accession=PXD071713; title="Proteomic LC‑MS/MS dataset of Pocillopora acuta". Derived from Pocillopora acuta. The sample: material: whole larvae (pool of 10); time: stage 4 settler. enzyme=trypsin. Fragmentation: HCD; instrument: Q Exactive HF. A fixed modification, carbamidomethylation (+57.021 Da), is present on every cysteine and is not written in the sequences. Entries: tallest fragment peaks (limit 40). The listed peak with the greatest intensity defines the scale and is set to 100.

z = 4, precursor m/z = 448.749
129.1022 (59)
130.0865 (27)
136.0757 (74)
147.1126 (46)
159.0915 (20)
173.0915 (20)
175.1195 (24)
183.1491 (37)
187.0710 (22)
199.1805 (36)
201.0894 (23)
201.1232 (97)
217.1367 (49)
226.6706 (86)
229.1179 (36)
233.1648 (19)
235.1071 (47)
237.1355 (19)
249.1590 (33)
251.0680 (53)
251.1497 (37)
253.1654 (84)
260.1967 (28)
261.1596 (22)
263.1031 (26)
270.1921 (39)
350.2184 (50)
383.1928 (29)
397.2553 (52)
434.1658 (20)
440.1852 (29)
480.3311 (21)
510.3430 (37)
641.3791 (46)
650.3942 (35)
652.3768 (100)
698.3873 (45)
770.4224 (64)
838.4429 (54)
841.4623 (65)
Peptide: LRPLGDADLAEMLHLK (confidence 0.99)
Molecular formula: C79H134N22O23S | Bonds covered: 11 of 15 | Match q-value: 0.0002 | Protein: Peptidase M3A/M3B catalytic domain-containing protein (PMEA_00014028, A0AAU9WYL3) | Protein positions: 282-297
Peak identities: 147.1126 is y1, 260.1967 is y2, 397.2553 is y3, 510.3430 is y4, 641.3791 is y5, 770.4224 is y6, 841.4623 is y7, 270.1921 is b2, 480.3311 is b4, 652.3768 is b6, 838.4429 is b8, 129.1022 is y1-18, 130.0865 is y1-17, 253.1654 is b2-17, 350.2184 is b3-17, 175.1195 is b3-18^2, 187.0710 is internal DA, 201.1232 is internal DL-28, 229.1179 is internal DL, 251.1497 is internal LH, 383.1928 is internal PLGD